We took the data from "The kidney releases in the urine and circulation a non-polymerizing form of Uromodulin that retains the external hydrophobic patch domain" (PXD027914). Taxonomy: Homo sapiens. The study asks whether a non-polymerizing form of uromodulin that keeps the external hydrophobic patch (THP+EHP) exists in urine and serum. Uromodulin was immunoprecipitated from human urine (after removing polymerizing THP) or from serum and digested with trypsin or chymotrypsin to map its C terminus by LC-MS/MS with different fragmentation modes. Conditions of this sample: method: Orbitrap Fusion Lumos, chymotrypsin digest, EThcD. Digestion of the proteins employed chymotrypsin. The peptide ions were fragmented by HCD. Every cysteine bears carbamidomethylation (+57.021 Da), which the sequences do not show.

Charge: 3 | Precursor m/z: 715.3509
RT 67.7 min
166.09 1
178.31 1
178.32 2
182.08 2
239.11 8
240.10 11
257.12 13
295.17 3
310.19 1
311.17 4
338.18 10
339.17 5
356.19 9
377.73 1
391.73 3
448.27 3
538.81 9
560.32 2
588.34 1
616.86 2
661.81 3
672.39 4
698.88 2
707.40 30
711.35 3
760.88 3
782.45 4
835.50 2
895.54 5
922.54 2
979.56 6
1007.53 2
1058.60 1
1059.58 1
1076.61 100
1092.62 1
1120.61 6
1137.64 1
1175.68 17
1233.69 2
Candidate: ANGQIRASQHGSDVVIETDF
Posterior probability: 90%
Modifications: none | Elemental formula: C90H142N28O33 | Monoisotopic mass: 2143.0294 Da | Error: +0.7 ppm | Bonds covered: 4 of 19 | Precursor neutral mass: 2143.031 Da | Stretches of unproven order: A1-D13, I16-D19
Peak labels:
166.09  y1
661.81  b13²⁺
711.35  b14²⁺
760.88  b15²⁺